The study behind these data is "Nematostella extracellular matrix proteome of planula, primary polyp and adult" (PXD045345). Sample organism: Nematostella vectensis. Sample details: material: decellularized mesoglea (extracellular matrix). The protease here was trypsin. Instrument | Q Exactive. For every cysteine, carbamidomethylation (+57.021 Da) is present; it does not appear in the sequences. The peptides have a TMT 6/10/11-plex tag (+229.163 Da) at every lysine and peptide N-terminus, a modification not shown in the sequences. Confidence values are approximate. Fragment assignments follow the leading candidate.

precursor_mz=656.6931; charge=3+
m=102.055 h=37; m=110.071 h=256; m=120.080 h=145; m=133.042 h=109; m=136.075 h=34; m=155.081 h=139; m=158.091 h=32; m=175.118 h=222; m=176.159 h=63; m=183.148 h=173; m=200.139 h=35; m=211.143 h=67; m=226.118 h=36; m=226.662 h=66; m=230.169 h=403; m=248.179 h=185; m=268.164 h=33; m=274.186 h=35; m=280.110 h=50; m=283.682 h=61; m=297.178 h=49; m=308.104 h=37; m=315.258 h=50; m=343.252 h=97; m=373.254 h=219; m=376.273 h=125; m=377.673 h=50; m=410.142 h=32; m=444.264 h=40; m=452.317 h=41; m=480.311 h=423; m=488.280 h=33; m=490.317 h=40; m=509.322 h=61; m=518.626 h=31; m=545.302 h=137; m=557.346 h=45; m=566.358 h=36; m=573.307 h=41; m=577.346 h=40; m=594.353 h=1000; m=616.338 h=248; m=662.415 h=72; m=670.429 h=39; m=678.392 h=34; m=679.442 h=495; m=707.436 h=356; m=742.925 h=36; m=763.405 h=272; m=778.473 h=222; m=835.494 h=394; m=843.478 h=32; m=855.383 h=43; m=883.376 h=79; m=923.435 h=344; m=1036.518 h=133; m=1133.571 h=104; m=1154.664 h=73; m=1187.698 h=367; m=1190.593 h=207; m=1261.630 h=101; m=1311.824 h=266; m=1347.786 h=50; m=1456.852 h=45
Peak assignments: 175.118 y1 +R; 274.186 y2 +V; 373.254 y3 +V; 488.280 y4 +D; 545.302 y5 +G; 616.338 y6 +A; 763.405 y7 +F; 923.435 y8 +C; 1036.518 y9 +L; 1133.571 y10 +P; 1190.593 y11 +G; 1261.630 y12 +A; 343.252 b1 +L; 480.311 b2 +H; 594.353 b3 +N; 707.436 b4 +I; 778.473 b5 +A; 835.494 b6 +G; 158.091 y1-NH3; 315.258 a1; 452.317 a2; 566.358 a3; 679.442 a4; 155.081 internal GP; 183.148 internal PL-CO; 211.143 internal PL; 226.118 internal AGP; 268.164 internal GPL; 280.110 internal CF-CO; 308.104 internal CF; 110.071 imm. H; 120.080 imm. F; 133.042 imm. C(cam); 230.169 cleaved tag
Suggested sequence: LHNIAGPLCFAGDVVR [99%]
Explained intensity: 75%
Bond coverage: 15 of 15
Source protein: Orn/DAP/Arg decarboxylase 2 N-terminal domain-containing protein (NEMVEDRAFT_v1g237274, A7SHW6)
Species: Nematostella vectensis
Observed mass: 1967.057 Da